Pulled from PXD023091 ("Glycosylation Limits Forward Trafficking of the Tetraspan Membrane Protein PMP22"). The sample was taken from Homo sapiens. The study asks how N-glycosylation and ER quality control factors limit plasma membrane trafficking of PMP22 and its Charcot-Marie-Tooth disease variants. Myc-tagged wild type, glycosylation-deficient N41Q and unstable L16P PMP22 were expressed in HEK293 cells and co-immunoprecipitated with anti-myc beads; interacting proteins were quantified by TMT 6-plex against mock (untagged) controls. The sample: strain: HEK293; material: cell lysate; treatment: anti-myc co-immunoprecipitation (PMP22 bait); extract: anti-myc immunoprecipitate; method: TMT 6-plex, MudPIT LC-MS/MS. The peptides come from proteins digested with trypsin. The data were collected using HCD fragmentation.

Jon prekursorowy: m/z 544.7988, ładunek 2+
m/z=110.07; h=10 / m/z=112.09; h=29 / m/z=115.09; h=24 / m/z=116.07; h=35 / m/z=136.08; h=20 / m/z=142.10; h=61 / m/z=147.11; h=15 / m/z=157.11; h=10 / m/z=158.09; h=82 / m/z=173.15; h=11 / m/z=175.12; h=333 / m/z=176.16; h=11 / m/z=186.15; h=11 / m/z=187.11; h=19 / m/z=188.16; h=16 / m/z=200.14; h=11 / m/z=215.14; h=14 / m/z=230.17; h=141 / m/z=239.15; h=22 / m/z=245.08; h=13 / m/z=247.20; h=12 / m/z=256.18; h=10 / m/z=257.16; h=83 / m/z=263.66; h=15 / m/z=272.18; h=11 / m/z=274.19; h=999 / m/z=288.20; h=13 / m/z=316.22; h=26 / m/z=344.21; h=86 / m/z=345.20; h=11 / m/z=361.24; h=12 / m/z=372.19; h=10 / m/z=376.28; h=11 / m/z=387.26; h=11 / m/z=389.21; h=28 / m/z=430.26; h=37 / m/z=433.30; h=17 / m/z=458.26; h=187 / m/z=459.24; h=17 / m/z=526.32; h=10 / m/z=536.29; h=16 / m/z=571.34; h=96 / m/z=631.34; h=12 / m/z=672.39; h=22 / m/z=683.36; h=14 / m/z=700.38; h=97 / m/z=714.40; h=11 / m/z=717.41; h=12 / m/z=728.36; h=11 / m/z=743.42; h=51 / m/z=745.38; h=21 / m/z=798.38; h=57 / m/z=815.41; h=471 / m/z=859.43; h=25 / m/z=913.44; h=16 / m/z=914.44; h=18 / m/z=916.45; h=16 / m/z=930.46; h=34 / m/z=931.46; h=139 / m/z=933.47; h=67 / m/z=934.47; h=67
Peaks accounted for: y1 +R = 175.12; y2 +V = 274.19; y3 +D = 389.21; y5 +IE = 631.34; y6 +N = 745.38; b1 +[TMT6plex]-N = 344.21; b2 +N = 458.26; b3 +I = 571.34; b4 +E = 700.38; b5 +D = 815.41; y1-H2O = 157.11; y1-NH3 = 158.09; y2-H2O = 256.18; y2-NH3 = 257.16; y3-NH3 = 372.19; y6-NH3 = 728.36; b4-NH3 = 683.36; b5-NH3 = 798.38; a1 = 316.22; a2 = 430.26; a4 = 672.39; precursor-NH3^2 = 536.29; internal-ED = 245.08; R-NH3 immonium = 112.09; tag ion = 230.17
Best match: [TMT6plex]-NNIEDVR (prob. 99%)
Modifications: a TMT 6/10/11-plex tag on the N-terminus; Theoretical neutral mass: 1087.5825 Da; Error: +0.5 ppm; Bonds covered: 6 of 6; Protein: Cyclin-G-associated kinase (GAK, O14976); Position in protein: 433-439; Taxon: Homo sapiens